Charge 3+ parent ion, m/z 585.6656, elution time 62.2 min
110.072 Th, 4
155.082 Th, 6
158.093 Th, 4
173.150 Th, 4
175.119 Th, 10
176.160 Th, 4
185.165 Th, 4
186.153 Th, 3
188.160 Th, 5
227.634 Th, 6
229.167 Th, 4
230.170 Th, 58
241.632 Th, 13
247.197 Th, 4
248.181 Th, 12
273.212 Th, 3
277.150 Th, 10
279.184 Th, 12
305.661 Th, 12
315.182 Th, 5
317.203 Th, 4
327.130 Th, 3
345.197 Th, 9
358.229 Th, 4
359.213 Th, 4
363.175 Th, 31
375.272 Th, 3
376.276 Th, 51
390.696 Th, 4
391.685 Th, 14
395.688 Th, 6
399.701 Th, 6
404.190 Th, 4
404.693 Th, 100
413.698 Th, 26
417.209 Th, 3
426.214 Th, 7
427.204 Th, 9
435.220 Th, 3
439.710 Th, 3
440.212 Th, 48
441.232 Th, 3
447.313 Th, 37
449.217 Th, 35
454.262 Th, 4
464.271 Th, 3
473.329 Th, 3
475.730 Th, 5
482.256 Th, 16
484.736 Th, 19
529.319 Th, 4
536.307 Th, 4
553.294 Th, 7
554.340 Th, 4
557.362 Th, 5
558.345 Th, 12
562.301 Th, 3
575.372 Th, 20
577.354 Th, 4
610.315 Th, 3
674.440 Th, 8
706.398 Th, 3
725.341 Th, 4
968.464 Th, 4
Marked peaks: 404.693 [b6-H2O++], 230.170 [cleaved tag], 376.276 [y1], 440.212 [b7-H2O++], 447.313 [y2], 449.217 [b7++], 363.175 [b5++], 413.698 [b6++], 575.372 [y3], 484.736 [b8++], 482.256 [b2], 241.632 [b2++], 558.345 [y3-NH3], 305.661 [b4++], 277.150 [b3++], 345.197 [b1], 674.440 [y4], 553.294 [b3], 557.362 [y3-H2O], 475.730 [b8-H2O++], 968.464 [b8], 317.203 [a1], 725.341 [b5], 454.262 [a2], 110.072 [immonium H], 610.315 [b4]
Top hit: [TMT6plex]-DHAGDTAALVQAK[TMT6plex]
Conf.: very high
Modifications: a TMT 6/10/11-plex tag on the N-terminus and a TMT 6/10/11-plex tag on K13 | Molecular formula: C70[13C]8H129N19[15N]2O24 | Calculated mass: 1753.9728 Da | Mass error: +1.2 ppm | Explained intensity: 74% | Backbone bonds with an ion: 12 of 12 | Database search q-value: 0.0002 | Protein: Uncharacterized protein (EMIHUDRAFT_451200, R1C7W7) | Position in protein: 31-43 | Taxon: Emiliania huxleyi

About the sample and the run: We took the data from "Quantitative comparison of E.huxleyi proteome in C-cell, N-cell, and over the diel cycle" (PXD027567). Species sampled: Emiliania huxleyi. The digest was prepared with trypsin. The instrument in this experiment was Q Exactive HF; ions were fragmented by HCD.